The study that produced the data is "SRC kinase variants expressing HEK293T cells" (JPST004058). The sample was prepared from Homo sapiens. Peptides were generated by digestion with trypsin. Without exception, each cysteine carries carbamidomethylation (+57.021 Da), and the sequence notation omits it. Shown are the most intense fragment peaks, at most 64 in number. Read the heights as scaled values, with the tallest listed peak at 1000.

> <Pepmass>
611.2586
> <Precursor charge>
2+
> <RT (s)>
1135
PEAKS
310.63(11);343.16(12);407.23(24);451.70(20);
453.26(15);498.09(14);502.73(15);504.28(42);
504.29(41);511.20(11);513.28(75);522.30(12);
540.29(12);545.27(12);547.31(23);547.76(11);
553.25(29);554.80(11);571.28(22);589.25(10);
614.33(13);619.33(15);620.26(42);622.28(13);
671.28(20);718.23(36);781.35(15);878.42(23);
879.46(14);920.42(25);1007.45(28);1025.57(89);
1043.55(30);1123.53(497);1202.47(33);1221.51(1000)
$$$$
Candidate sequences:
* RQS[Phospho]VS[Phospho]PPYK (very likely, 90%)
Calculated monoisotopic mass: 1220.4992 Da; Precursor mass error: +2.8 ppm; Matched intensity: 51%; Protein: Cyclin-dependent kinase 12 (CDK12, Q9NYV4); Position in protein: 272-280; Protein's organism: Homo sapiens
Peaks accounted for: 310.63 = b5-H3PO4^2+, 407.23 = y3, 453.26 = b4-H3PO4, 504.28 = y4, 620.26 = b5-H3PO4, 671.28 = y5, 718.23 = b5, 1221.51 = precursor